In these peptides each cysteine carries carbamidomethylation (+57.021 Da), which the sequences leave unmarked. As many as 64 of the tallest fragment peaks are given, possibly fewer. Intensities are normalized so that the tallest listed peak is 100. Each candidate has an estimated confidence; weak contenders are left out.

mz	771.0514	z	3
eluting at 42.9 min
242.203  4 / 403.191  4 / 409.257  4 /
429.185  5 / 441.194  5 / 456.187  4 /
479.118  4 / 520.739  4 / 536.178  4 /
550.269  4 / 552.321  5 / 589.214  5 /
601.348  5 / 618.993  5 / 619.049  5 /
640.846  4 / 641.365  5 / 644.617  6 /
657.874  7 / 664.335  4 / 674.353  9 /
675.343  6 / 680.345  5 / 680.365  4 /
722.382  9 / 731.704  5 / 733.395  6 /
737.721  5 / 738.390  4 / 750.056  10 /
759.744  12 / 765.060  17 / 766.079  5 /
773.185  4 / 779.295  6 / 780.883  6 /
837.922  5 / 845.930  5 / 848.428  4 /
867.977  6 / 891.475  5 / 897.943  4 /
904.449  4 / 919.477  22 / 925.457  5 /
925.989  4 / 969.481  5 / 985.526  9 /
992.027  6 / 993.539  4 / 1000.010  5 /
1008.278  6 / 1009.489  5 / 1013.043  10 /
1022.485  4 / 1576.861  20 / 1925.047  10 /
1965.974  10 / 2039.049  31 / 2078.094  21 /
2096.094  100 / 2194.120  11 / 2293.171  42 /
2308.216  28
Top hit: NTGGGSNFYVNPKYEVAQLPR
Probability correct: 0.90
PTMs: none
Elemental formula: C103H155N29O32
Precursor error: -3.0 ppm
Explained intensity: 40%
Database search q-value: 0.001
Order not shown by the fragments: N1-T2, N7-F8, Y9-V10, N11-P12, K13-R21
Fragment ions:
- y9²⁺, 552.321
- y11²⁺ +NP, 657.874
- y13 +YV, 1576.861
- y15²⁺ +NF, 919.477
- y16 +S, 1925.047
- y18 +GG, 2039.049
- y19 +G, 2096.094
- y19-H2O, 2078.094
- b6-H2O, 456.187
- precursor-H2O³⁺, 765.060

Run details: The biological material was derived from Arabidopsis thaliana. Proteins were cut into peptides with trypsin. Which instrument and fragmentation? timsTOF Pro and CID.